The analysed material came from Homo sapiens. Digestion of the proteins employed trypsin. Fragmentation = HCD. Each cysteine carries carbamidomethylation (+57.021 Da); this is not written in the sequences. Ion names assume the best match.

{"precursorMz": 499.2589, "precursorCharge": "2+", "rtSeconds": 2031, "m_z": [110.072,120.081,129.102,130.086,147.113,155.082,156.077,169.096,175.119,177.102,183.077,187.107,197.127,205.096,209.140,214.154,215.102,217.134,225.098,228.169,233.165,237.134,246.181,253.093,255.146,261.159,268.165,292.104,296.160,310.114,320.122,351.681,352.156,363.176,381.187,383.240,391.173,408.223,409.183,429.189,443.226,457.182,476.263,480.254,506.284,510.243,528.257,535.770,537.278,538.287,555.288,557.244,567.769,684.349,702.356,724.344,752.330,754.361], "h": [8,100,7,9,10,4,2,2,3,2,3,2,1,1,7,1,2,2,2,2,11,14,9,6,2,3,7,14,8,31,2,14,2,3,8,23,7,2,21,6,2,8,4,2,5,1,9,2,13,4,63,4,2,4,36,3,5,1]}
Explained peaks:
y1+ +K 147.11
y2+ +V 246.18
y3+ +H 383.24
y5+ +GD 555.29
y6+ +F 702.36
y6++ 351.68
y7++ +L 408.22
b2+ +(-17.03)-QA 183.08
b3+ +L 296.16
b4+ +F 443.23
b7+ +GDH 752.33
y1-H2O+ 129.10
y1-NH3+ 130.09
y2-H2O+ 228.17
y4-H2O+ 480.25
y5-H2O+ 537.28
y6-H2O+ 684.35
a2+ 155.08
a3+ 268.17
a7+ 724.34
internal FG-CO 177.10
internal FG 205.10
internal HV-CO 209.14
internal DH-CO 225.10
internal LF-CO 233.17
internal HV 237.13
internal DH 253.09
internal LF 261.16
internal GDH 310.11
internal FGD 320.12
internal GDHV 409.18
internal FGDH 457.18
immonium H 110.07
immonium F 120.08
Leading candidate: (-17.03)-QALFGDHVK (99%)
Modified residues: cyclisation to pyroglutamate on the N-terminus; Calculated monoisotopic mass: 996.5029 Da; Error: +0.4 ppm; Source protein: Monoacylglycerol lipase ABHD2 (ABHD2, P08910); Taxon: Homo sapiens; Stretches of unproven order: Q1-A2, G5-D6